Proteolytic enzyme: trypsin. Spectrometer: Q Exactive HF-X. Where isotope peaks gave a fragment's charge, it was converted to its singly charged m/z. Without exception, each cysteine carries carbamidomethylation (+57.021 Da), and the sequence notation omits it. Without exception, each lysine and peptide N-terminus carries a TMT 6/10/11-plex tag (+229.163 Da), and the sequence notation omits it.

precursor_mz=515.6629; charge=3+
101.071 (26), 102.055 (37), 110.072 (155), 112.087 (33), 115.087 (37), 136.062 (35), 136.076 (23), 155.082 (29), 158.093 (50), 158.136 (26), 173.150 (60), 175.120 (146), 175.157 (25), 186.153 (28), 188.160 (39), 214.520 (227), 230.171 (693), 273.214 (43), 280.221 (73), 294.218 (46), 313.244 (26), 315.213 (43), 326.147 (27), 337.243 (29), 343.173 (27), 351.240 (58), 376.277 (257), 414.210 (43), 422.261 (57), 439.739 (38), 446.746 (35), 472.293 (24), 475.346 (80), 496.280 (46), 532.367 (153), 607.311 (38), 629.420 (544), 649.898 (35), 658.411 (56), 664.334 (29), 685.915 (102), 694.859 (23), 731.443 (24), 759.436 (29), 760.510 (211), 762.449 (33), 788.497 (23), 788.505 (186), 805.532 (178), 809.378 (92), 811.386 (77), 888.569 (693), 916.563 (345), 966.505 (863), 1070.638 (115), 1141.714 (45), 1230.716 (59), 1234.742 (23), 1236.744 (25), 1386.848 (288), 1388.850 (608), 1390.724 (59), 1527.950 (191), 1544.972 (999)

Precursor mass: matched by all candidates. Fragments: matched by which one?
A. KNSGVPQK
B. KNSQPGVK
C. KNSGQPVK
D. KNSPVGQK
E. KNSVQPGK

Candidate B.

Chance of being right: 99%
Assigned peaks:
376.277 y1
475.346 y2
532.367 y3
629.420 y4
315.213 y4²⁺
294.218 b1²⁺
351.240 b2²⁺
788.505 b3
916.563 b4
1070.638 b6
760.510 a3
888.569 a4
1544.972 parent
101.071 imm. Q
230.171 intact tag